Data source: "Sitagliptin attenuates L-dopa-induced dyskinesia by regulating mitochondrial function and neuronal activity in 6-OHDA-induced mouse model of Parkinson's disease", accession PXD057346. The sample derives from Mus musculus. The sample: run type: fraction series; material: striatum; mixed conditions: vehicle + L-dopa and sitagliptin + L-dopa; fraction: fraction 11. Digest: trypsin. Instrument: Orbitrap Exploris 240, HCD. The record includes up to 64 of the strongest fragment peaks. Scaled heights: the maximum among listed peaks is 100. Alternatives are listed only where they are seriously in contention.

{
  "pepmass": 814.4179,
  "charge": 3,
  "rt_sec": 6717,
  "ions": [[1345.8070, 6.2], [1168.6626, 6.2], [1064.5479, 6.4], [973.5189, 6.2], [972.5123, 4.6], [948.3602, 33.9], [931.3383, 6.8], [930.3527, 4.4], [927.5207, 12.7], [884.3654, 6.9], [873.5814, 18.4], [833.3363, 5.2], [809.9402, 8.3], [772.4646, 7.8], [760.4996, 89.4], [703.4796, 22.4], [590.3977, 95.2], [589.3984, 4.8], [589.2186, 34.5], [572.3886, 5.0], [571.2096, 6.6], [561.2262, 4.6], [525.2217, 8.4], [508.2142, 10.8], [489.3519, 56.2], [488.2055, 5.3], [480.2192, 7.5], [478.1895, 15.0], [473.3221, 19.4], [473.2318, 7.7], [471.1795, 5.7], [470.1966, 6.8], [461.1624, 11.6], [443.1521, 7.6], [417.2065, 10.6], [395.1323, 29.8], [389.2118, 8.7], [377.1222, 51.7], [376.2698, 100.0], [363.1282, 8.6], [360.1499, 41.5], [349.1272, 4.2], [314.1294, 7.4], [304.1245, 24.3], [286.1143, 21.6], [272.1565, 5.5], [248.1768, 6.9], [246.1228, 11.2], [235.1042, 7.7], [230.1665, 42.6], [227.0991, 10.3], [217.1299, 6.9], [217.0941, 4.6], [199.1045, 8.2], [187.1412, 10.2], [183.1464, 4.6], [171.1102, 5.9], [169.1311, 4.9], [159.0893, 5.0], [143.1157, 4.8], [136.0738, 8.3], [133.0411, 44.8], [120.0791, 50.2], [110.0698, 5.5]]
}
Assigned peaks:
m/z 120.0791: F immonium
m/z 133.0411: C(cam) immonium
m/z 143.1157: internal-LG-CO
m/z 171.1102: internal-LG
m/z 199.1045: internal-PE-CO
m/z 217.0941: b2-H2O
m/z 227.0991: internal-PE
m/z 230.1665: intact tag
m/z 235.1042: b2
m/z 272.1565: internal-GIT
m/z 314.1294: internal-PES
m/z 360.1499: internal-PFD
m/z 363.1282: internal-SM(+15.99)Q
m/z 376.2698: y1
m/z 377.1222: b3-H2O
m/z 395.1323: b3
m/z 461.1624: internal-PESM(+15.99)
m/z 473.2318: internal-PFDL
m/z 480.2192: a4
m/z 488.2055: internal-QPFD
m/z 489.3519: y2
m/z 508.2142: b4
m/z 572.3886: y3-H2O
m/z 589.2186: internal-PESM(+15.99)Q
m/z 590.3977: y3
m/z 703.4796: y4
m/z 760.4996: y5
m/z 873.5814: y6
m/z 1345.8070: y10
Proposed peptides:
  FSC(+57.02)IPESM(+15.99)QPFDLLGITIK(+229.16), 0.99
Modifications: carbamidomethylation on C3, oxidation on M8 and a TMT 6/10/11-plex tag on K19; Chemical formula: C108[13C]4H178N23[15N]O32S2; Theoretical neutral mass: 2440.2585 Da; Precursor mass error: -10.9 ppm; Measured neutral mass: 2440.232 Da; Order taken from the database: F1-S2, P5-Q9, P10-L13